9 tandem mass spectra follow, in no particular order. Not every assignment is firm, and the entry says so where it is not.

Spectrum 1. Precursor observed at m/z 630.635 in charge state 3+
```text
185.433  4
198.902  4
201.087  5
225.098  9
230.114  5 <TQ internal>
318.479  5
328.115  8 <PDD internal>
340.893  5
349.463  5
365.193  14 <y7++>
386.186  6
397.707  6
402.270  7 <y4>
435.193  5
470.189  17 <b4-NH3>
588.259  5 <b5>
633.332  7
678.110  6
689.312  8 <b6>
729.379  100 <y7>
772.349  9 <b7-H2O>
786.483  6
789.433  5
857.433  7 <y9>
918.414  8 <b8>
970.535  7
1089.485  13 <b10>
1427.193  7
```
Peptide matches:
* KNEDTTTQNGAPDDAAIK as its M+1 isotope (prob. 90%)
Intensity explained: 69%
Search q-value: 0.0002
From protein: Uncharacterized ATP-dependent helicase IRC5 (IRC5, P43610)
Measured neutral mass: 1888.883 Da (M+1 peak)

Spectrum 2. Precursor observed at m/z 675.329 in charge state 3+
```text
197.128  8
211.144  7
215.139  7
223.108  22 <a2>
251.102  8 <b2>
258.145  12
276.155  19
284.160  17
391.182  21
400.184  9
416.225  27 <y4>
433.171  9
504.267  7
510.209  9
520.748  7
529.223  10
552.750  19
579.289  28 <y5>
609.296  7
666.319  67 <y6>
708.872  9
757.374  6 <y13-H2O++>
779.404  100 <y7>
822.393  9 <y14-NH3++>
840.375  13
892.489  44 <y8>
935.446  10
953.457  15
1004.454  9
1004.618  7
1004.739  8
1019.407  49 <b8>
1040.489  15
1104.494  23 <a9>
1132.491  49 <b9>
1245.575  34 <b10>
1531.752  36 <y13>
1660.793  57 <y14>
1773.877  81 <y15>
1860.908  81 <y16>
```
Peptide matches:
* YSLEDFQNIIISYGPSR with a sodium ion in place of a proton (+21.982 Da); the site is not settled (prob. 90%)
From protein: Nucleoporin NIC96 (NIC96, P34077)
Measured neutral mass: 2022.965 Da

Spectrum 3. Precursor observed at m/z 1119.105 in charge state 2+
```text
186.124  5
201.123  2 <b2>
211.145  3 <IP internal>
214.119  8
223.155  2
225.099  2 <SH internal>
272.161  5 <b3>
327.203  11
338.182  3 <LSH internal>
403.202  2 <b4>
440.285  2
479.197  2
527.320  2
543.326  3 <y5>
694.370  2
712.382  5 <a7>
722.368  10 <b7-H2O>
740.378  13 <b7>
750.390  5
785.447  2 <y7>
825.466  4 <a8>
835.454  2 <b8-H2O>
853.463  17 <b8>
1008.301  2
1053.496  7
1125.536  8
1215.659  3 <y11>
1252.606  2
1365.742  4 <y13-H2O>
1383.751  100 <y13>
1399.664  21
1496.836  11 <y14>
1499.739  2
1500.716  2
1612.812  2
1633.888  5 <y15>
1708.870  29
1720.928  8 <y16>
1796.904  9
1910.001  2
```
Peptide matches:
* SIAMLSHIPASLTEELPLASR as its M+1 isotope (prob. 99%)
Intensity explained: 62%
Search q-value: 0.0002
From protein: Intermembrane lipid transfer protein VPS13 (VPS13, Q07878)
Measured neutral mass: 2236.195 Da (M+1 peak)

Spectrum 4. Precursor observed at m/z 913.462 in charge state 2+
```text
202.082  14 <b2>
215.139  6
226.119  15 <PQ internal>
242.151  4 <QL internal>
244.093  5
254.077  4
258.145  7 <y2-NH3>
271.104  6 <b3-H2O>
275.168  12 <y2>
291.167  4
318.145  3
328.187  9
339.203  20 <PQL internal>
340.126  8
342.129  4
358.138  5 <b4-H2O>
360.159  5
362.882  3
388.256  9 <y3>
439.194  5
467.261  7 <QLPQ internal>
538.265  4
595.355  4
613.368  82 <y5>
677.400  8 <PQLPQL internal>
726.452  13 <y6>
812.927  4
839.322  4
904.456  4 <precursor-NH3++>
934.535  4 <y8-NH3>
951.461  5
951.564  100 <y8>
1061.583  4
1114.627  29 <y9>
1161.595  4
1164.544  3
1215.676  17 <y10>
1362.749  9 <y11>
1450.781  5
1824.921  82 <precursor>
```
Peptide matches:
* NSSSSFTYPQLPQLQK as its M+1 isotope (prob. 99%)
Intensity explained: 83%
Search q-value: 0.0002
From protein: GTPase-activating protein GYP1 (GYP1, Q08484)
Measured neutral mass: 1824.909 Da (M+1 peak)

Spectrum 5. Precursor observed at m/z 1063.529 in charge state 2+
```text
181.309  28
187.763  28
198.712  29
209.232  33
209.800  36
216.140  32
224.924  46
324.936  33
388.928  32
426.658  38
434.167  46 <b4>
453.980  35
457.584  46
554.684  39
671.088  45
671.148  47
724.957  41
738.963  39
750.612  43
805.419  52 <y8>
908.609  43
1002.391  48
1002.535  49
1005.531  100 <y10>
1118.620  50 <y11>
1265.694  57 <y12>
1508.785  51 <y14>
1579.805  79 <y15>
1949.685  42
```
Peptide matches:
* GNFDIANEFISILSSANGTR (prob. 90%)
Intensity explained: 34%
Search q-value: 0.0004
From protein: Nucleoporin NIC96 (NIC96, P34077)
Measured neutral mass: 2125.043 Da
Peptide ends: one end was not made by the enzyme

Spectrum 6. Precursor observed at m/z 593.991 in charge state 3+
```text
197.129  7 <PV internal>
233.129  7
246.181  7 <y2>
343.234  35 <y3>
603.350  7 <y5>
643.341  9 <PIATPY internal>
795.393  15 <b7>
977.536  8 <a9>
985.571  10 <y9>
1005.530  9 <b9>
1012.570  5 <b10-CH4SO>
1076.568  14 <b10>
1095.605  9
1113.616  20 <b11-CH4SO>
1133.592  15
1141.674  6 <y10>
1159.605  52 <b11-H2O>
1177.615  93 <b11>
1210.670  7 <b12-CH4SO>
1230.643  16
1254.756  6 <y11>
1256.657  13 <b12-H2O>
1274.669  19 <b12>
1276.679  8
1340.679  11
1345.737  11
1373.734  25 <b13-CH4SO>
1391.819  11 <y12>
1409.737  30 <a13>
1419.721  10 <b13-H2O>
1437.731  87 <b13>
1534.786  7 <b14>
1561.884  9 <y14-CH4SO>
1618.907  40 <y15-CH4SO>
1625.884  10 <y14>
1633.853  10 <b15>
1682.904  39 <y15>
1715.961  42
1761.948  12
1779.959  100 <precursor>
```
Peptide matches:
* PGSM[Oxidation]HLRPIATPYPVK (prob. 98%)
Intensity explained: 85%
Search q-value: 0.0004
From protein: Acetyl-CoA carboxylase (ACC1, Q00955)
Measured neutral mass: 1778.951 Da

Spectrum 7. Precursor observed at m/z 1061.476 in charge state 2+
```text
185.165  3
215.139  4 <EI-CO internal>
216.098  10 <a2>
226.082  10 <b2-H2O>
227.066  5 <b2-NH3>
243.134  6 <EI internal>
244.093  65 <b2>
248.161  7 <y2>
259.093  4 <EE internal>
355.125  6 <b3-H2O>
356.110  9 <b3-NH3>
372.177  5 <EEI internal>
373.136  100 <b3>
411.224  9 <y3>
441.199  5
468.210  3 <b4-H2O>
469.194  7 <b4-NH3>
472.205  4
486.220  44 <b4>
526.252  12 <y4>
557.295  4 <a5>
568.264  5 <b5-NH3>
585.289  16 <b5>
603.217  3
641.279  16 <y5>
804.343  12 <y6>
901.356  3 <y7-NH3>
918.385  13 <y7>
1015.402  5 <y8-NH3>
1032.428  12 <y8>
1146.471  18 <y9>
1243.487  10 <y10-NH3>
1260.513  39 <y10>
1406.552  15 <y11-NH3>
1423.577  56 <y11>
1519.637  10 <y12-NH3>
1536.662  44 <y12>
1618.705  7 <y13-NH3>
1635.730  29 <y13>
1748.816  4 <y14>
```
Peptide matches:
* NEEIVLYNNNNYDDYTK as its M+1 isotope (prob. 99%)
Intensity explained: 98%
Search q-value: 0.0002
From protein: SRP-independent targeting protein 1 (SND1, Q04007)
Measured neutral mass: 2120.937 Da (M+1 peak)

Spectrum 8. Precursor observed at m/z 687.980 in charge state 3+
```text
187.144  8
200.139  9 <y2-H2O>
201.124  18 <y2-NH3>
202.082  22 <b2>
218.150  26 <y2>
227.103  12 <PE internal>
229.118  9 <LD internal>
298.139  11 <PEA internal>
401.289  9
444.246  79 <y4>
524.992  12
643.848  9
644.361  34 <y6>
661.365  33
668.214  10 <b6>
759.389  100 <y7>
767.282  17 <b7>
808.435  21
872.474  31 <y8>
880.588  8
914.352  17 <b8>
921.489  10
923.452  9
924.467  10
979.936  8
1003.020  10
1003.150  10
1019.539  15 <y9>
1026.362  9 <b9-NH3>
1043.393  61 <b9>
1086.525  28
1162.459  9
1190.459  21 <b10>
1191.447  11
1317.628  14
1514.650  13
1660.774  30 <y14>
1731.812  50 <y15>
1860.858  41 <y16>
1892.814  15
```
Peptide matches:
* NSEAEDVFEFLDSLPEAK plus a sodium ion in place of a proton (+21.982 Da), site not determined (prob. 90%)
From protein: Maintenance of telomere capping protein 1 (MTC1, P47018)
Measured neutral mass: 2060.918 Da

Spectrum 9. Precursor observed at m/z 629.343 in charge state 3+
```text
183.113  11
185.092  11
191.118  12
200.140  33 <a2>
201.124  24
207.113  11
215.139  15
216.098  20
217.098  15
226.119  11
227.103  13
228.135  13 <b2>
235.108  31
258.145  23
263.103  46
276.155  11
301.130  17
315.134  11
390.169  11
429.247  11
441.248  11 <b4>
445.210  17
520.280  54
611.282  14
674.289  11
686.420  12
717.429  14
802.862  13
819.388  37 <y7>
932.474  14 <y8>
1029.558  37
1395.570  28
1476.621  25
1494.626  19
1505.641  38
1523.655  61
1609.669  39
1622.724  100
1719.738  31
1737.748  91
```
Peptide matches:
* INNVIPTTVLSVDEQNK as its M+2 isotope (prob. 70%)
Measured neutral mass: 1885.007 Da (M+2 peak)

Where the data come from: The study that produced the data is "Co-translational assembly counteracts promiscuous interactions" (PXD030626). This one is from Saccharomyces cerevisiae. The study asks whether structural motifs in yeast nucleoporins drive co-translational assembly of nuclear pore subcomplexes. Quantitative mass spectrometry of StrepII-tagged Nsp1 pull-downs compared complex composition between Nup57 wild-type and Nup57 mutant strains (alpha-beta domain deletion and CCS1 chimeras with Nup82). The peptides result from digestion with trypsin. Instrument | Orbitrap Fusion Lumos. Fragment peaks have been charge-reduced to 1+ wherever their charge could be determined.